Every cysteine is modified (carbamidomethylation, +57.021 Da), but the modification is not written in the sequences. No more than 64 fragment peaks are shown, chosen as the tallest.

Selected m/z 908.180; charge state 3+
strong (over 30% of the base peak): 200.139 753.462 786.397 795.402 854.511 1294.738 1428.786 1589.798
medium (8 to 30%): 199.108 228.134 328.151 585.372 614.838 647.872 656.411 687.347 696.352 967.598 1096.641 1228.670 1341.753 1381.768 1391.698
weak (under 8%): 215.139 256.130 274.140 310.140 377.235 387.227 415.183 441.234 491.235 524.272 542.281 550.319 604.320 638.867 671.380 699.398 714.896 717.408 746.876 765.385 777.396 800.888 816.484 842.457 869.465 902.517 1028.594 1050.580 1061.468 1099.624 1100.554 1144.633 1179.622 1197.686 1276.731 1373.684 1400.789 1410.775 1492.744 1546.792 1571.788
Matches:
- TTALIRPFGAAELSPTELTPAPISLR [very high]
Modified residues: none
Elemental formula: C123H204N32O37
Matched intensity: 60%
Backbone bonds with an ion: 14 of 25
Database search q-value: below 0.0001
Order not fixed by the main ion series: T1-A3, I5-R6, F8-A10, T19-A21, P22-R26
Labelled peaks: 199.108 [int. PT]; 215.139 [int. LT]; 256.130 [b3-H2O]; 274.140 [b3]; 310.140 [int. PTE-H2O]; 328.151 [int. PTE]; 377.235 [b7++]; 387.227 [b4]; 415.183 [int. SPTE]; 441.234 [int. PTEL]; 542.281 [int. PTELT]; 550.319 [b11++]; 585.372 [y5]; 614.838 [b12++]; 638.867 [y12-H2O++]; 647.872 [y12++]; 656.411 [b6]; 671.380 [b13++]; 714.896 [b14++]; 753.462 [b7]; 854.511 [y8]; 869.465 [b17-H2O++]; 967.598 [y9]; 1028.594 [b10]; 1096.641 [y10]; 1099.624 [b11]; 1197.686 [y11]; 1228.670 [b12]; 1276.731 [y12-H2O]; 1294.738 [y12]; 1341.753 [b13]; 1381.768 [y13]; 1400.789 [a14]; 1410.775 [b14-H2O]; 1428.786 [b14]

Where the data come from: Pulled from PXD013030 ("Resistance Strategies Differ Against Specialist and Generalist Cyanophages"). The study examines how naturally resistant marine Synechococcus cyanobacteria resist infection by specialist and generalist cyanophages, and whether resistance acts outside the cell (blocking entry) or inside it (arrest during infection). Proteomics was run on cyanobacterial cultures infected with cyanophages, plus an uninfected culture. Sample conditions: organism: Synechococcus; treatment: cyanophage infection. enzyme=trypsin. Instrument: Q Exactive, HCD.